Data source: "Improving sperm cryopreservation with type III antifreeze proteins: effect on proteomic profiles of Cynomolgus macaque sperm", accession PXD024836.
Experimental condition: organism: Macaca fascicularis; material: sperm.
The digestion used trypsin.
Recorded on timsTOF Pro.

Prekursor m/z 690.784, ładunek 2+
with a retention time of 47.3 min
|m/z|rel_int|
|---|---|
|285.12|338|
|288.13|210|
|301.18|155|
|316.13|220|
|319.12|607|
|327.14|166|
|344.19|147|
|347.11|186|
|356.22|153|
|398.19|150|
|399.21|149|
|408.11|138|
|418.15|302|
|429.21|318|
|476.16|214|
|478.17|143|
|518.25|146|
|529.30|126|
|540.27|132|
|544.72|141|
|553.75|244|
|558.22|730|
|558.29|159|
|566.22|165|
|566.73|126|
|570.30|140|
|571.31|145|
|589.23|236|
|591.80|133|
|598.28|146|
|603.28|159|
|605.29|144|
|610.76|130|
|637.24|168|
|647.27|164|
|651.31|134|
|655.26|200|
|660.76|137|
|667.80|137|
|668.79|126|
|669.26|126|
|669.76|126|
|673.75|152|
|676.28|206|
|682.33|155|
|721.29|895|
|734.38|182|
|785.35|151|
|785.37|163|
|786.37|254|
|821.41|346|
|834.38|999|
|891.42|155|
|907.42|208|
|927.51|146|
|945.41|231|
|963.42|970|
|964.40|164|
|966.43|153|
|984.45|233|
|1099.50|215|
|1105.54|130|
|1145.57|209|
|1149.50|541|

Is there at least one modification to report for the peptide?
Yes, modified as follows: carbamidomethylation on C2 and carbamidomethylation on C7.

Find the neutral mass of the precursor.
1379.553 Da, where the mass equals 2 times (m/z − 1.00728).

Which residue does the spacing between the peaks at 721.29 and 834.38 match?
The gap equals 113.09 and corresponds to leucine or isoleucine (L/I), which has a residue mass of 113.08.

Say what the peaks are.
m/z 285.12: y(2) +EH
m/z 398.19: y(3) +L
m/z 558.22: y(4) +C(+57.02)
m/z 721.29: y(5) +Y
m/z 834.38: y(6) +L
m/z 963.42: y(7) +E
m/z 1149.50: y(8) +W
m/z 655.26: y(9)^2 +C(+57.02)
m/z 418.15: b(3) +AC(+57.02)W
m/z 945.41: y(7)-H2O
m/z 476.16: internal-C(+57.02)WE
m/z 566.22: internal-ELYC(+57.02)

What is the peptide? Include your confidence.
{"AC(+57.02)WELYC(+57.02)LEH": "99%"}

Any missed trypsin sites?
No.

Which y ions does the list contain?
y2, y3, y4, y5, y6, y7, y8 and y9.

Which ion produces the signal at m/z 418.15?
m/z 418.15 = b(3); the first 3 residues (ACW), charge 1+.